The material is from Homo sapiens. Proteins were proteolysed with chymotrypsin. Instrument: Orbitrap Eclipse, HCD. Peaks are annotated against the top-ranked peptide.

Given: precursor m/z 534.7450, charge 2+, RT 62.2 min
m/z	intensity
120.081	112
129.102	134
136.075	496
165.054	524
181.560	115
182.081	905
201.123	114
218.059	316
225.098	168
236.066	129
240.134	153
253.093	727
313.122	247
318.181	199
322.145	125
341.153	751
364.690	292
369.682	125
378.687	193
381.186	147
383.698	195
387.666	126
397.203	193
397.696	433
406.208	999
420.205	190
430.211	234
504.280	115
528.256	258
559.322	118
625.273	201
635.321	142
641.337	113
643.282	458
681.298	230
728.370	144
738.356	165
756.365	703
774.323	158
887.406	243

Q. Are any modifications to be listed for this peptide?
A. Modifications to report: none.

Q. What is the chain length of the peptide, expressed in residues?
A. Residue count: 8.

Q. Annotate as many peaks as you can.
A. imm F 120.081, imm Y 136.075, y1 182.081, a2 225.098, b2 253.093, y2 313.122, b5^2+ 322.145, b6-18^2+ 369.682, b6^2+ 378.687, b3 381.186, KFDL internal 504.280, b4 528.256, b5-18 625.273, b5 643.282, a6 728.370, b6-18 738.356, b6 756.365, b7 887.406

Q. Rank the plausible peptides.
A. {"DHKFDLMY": 0.99}

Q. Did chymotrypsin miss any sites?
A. The sequence shows 2: after F4 and L6.

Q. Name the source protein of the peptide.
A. Tubulin alpha chain-like 3 (TUBAL3, A6NHL2), residues 399 to 406 (other genes whose proteins hold it: 6).

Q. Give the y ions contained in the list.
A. y1 and y2.